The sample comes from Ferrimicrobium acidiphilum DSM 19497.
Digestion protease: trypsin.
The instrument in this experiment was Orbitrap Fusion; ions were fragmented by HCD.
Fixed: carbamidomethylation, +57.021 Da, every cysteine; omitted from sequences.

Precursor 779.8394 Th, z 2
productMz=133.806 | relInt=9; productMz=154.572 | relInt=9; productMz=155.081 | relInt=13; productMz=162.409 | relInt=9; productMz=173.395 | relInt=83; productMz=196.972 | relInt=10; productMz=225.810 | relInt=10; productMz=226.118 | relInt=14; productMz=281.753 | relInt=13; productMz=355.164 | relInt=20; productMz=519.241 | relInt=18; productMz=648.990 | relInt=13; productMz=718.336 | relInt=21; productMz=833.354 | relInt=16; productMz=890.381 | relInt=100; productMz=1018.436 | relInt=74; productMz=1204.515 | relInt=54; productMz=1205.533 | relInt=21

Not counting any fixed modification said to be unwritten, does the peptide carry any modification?
No modification to report.

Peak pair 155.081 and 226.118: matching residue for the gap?
The gap comes to 71.037. The residue that fits is alanine (A), residue mass 71.037.

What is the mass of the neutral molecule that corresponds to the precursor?
Evaluating 2 × (m/z − 1.00728) gives 1557.664 Da.

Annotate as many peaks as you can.
519.24 y4, 718.34 y6, 833.35 y7, 890.38 y8, 1018.44 y9, 1204.52 y10, 155.08 b2, 226.12 b3, 355.16 b4

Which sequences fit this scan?
GPAEWQGDAQSCPR
Conf.: confident, 99%

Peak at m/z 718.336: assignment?
m/z 718.336 is identified as y6, representing the last 6 residues (AQSCPR), charge 1+.